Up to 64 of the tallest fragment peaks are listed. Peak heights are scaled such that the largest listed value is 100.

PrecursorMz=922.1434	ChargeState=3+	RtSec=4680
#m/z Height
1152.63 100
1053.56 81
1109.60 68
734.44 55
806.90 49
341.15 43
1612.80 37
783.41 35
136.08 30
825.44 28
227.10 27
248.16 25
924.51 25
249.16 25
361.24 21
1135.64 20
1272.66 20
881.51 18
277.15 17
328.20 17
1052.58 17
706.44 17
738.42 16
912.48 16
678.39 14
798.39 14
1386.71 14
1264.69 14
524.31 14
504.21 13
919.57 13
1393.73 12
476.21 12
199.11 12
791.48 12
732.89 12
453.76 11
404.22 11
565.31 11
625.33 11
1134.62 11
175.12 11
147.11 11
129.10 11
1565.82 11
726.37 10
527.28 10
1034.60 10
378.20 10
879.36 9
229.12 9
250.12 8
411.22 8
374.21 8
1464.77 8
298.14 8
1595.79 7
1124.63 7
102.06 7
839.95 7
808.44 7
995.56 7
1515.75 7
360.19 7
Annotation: {"y1+ +K": 147.11, "y2+ +T": 248.16, "y3+ +L": 361.24, "y4+ +Y": 524.31, "y6+ +PL": 734.44, "y7+ +F": 881.51, "y8+ +N": 995.56, "y9+ +G": 1052.58, "y10+ +G": 1109.60, "y11+ +Y": 1272.66, "y12+ +N": 1386.71, "y13+ +E": 1515.75, "y14+ +P": 1612.80, "y14++": 806.90, "b3+ +KAQ": 328.20, "b6+ +PAE": 625.33, "b7+ +L": 738.42, "b8+ +S": 825.44, "b9+ +V": 924.51, "b10+ +E": 1053.56, "b10++": 527.28, "b11+ +V": 1152.63, "y1-H2O+": 129.10, "y14-NH3+": 1595.79, "y14-NH3++": 798.39, "b8-H2O++": 404.22, "b9-H2O++": 453.76, "b11-H2O+": 1134.62, "a11+": 1124.63, "int. PE-CO": 199.11, "int. PE": 227.10, "int. VE": 229.12, "int. PAE": 298.14, "int. PEN": 341.15, "int. PLY": 374.21, "int. PAEL": 411.22, "int. PENY": 504.21, "E immonium": 102.06, "Y immonium": 136.08}
Best match: KAQPAELSVEVPENYGGNFPLYLTK 0.99
Modified residues: none | Theoretical neutral mass: 2763.4119 Da | Matched intensity: 73% | Backbone bonds with an ion: 19 of 24 | Source protein: Cadherin-16 (CDH16, O75309) | Position in protein: 19-43 | Species: Homo sapiens
Apparently also in the isolation window: YLTAEETDKIINYLR (2+), giving y1+ 175.12, b2+ 277.15, b3+ 378.20, y4+ 565.31, y5+ 678.39, y6+ 791.48, y7+ 919.57, y8+ 1034.60, y10+ 1264.69, y11+ 1393.73, y12+ 1464.77, y13+ 1565.82

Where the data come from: This one is from Homo sapiens. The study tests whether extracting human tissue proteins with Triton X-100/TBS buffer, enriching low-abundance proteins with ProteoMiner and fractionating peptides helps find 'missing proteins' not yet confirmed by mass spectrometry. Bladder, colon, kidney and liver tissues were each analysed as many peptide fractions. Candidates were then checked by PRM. The sample: material: kidney tissue; method: LC-MS/MS, Q Exactive HF. The technique used to fragment the peptides was HCD.